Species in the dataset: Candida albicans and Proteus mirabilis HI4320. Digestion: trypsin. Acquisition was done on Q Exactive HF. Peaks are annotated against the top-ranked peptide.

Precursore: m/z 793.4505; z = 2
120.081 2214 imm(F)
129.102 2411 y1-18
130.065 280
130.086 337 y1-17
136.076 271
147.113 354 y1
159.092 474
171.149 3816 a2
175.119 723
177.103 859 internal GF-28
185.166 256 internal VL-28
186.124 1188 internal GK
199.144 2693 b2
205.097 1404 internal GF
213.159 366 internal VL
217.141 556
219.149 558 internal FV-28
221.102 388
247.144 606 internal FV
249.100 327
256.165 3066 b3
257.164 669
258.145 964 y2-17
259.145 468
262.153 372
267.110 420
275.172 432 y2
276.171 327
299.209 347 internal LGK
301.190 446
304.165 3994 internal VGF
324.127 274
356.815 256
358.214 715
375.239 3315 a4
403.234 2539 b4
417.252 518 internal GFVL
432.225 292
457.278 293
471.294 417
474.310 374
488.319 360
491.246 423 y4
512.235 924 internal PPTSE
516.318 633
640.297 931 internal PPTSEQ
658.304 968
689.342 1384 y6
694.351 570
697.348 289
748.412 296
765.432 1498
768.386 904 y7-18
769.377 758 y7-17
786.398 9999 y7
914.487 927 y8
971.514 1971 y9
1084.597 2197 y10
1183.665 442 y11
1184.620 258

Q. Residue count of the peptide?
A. Residue count: 15.

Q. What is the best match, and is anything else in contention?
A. VVGFVLGKPPTSEQK
Posterior probability: 99%

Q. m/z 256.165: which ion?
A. m/z 256.165, ion b3, the first 3 residues (VVG), charge 1+.

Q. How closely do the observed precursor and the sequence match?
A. The calculated m/z is 793.4510, so the error is -0.7 ppm.

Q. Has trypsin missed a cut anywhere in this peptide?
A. No.